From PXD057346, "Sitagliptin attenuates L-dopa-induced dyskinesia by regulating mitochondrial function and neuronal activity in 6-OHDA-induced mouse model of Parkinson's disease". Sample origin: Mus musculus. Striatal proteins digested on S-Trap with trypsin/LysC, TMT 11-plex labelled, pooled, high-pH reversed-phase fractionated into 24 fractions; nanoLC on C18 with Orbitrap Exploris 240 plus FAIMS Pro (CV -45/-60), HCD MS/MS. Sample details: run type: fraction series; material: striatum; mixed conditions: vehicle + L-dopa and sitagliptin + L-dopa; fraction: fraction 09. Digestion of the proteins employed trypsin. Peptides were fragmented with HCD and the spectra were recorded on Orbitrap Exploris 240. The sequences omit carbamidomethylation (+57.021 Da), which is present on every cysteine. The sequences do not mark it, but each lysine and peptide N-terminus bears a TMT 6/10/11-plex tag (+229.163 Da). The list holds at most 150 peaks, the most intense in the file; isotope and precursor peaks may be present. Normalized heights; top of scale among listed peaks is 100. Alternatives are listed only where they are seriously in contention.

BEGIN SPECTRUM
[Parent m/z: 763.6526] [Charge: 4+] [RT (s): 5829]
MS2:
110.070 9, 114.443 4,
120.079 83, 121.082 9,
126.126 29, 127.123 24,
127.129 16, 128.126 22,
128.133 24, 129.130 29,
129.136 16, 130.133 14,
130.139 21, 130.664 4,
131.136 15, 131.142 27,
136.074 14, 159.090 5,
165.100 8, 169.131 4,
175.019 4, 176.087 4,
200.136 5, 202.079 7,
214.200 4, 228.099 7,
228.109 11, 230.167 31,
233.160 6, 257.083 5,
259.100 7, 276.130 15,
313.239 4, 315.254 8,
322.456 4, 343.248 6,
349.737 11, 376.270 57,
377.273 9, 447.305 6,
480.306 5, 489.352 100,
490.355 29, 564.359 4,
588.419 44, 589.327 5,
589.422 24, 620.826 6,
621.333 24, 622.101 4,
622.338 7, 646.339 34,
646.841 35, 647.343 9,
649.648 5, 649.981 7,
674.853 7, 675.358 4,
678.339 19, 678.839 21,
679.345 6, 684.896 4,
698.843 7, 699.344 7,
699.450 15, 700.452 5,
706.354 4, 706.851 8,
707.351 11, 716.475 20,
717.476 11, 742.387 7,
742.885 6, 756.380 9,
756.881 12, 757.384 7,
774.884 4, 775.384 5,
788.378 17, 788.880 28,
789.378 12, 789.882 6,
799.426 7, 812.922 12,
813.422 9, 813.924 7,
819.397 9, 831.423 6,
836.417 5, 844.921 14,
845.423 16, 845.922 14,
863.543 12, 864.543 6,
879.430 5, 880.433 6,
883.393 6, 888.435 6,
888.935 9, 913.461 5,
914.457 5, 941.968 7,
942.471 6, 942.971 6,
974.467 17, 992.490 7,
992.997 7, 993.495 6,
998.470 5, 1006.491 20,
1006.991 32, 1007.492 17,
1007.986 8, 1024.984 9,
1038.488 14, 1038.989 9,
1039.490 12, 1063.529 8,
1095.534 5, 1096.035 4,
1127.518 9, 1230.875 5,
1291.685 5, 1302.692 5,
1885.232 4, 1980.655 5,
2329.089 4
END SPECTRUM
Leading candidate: IYDM(+15.99)DKDGYISNGELFQVLK
Reliability: 0.99
Formula: C130[13C]12H222N27[15N]3O41S
Bonds covered: 15 of 19
From protein: Calcineurin subunit B type 1 (Ppp3r1, Q63810)
Location: 98-117
Protein's organism: Mus musculus
Neutral mass: 3050.581 Da
Residues the ladder does not order: Y2-D3, M4-D5, N12-E14
Fragment matches: 120.079 -> Imm-F, 121.082 -> Imm-F 13C, 126.126 -> tag reporter, 127.123 -> tag reporter, 127.129 -> tag reporter, 128.126 -> tag reporter, 128.133 -> tag reporter, 129.130 -> tag reporter, 129.136 -> tag reporter, 130.133 -> tag reporter, 130.139 -> tag reporter, 131.136 -> tag reporter, 131.142 -> tag reporter, 136.074 -> Imm-Y, 202.079 -> int(SN), 230.167 -> whole tag, 259.100 -> int(SNG), 276.130 -> int(FQ), 315.254 -> a_1, 343.248 -> b_1, 376.270 -> y_1, 377.273 -> y_1 13C, 480.306 -> y_6-NH3^2, 489.352 -> y_2, 490.355 -> y_2 13C, 588.419 -> y_3, 589.422 -> y_3 13C, 620.826 -> b_6^2, 621.333 -> b_3, 622.338 -> b_3 13C, 678.339 -> b_7^2, 678.839 -> b_7^2 13C, 679.345 -> b_7^2 13C2, 699.450 -> y_4-NH3, 700.452 -> y_4-NH3 13C, 706.851 -> b_8^2, 707.351 -> b_8^2 13C, 716.475 -> y_4, 717.476 -> y_4 13C, 788.378 -> b_9^2, 788.880 -> b_9^2 13C, 789.378 -> b_9^2 13C2, 789.882 -> b_9^2 13C3, 819.397 -> b_5-CH4SO, 844.921 -> b_10^2, 845.423 -> b_10^2 13C, 845.922 -> b_10^2 13C2, 863.543 -> y_5, 864.543 -> y_5 13C, 879.430 -> b_11-H2O^2, 883.393 -> b_5, 888.435 -> b_11^2, 888.935 -> b_11^2 13C, 1038.488 -> b_14^2, 1038.989 -> b_14^2 13C, 1039.490 -> b_14^2 13C2